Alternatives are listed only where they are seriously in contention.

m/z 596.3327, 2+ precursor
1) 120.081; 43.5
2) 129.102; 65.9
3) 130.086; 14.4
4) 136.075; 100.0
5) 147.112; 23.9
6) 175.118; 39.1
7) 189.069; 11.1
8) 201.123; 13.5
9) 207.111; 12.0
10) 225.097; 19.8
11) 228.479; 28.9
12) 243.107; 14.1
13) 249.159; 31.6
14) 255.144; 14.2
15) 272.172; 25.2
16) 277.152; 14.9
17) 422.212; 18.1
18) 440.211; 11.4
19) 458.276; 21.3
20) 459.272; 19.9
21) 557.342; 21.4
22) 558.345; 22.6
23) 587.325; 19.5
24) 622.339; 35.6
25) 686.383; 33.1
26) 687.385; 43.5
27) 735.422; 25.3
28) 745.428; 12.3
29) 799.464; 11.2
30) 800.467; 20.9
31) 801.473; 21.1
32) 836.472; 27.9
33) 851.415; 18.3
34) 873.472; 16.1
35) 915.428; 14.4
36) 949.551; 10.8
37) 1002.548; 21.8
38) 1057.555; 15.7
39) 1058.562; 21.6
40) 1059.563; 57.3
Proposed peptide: QNLTLSLSSTK
ID confidence: 0.99
Mods: none | Theoretical neutral mass: 1190.6507 Da | Precursor mass error: +0.2 ppm | Matched intensity: 27% | Protein match: Mitoguardin 1 (MIGA1, Q8NAN2) | Location: 133-143 | Measured neutral mass: 1190.651 Da
Fragment matches:
1) 120.081; 43.5 none
2) 129.102; 65.9 y1-H2O
3) 130.086; 14.4 y1-NH3
4) 136.075; 100.0 none
5) 147.112; 23.9 y1
6) 175.118; 39.1 none
7) 189.069; 11.1 none
8) 201.123; 13.5 none
9) 207.111; 12.0 none
10) 225.097; 19.8 b2-H2O
11) 228.479; 28.9 none
12) 243.107; 14.1 b2
13) 249.159; 31.6 none
14) 255.144; 14.2 none
15) 272.172; 25.2 none
16) 277.152; 14.9 none
17) 422.212; 18.1 none
18) 440.211; 11.4 b4-NH3
19) 458.276; 21.3 none
20) 459.272; 19.9 none
21) 557.342; 21.4 none
22) 558.345; 22.6 none
23) 587.325; 19.5 precursor-H2O^2
24) 622.339; 35.6 y6
25) 686.383; 33.1 none
26) 687.385; 43.5 none
27) 735.422; 25.3 y7
28) 745.428; 12.3 none
29) 799.464; 11.2 none
30) 800.467; 20.9 none
31) 801.473; 21.1 none
32) 836.472; 27.9 y8
33) 851.415; 18.3 none
34) 873.472; 16.1 none
35) 915.428; 14.4 none
36) 949.551; 10.8 y9
37) 1002.548; 21.8 none
38) 1057.555; 15.7 none
39) 1058.562; 21.6 none
40) 1059.563; 57.3 none
Looks chimeric with: MGGGSIEVSVPR (2+), giving y1 175.118, b2 189.069, y2 272.172, y5 557.342, y6 686.383, y7 799.464, y11 1057.555

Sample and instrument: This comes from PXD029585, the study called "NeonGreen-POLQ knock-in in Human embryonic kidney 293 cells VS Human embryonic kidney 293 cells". Sample source (organism): Homo sapiens. Recorded for this sample: strain: HEK-293T; material: nuclear extract; extract: mNeonGreen-Trap immunoprecipitation. Digestion was done with trypsin. Acquisition: HCD on Orbitrap Exploris 480.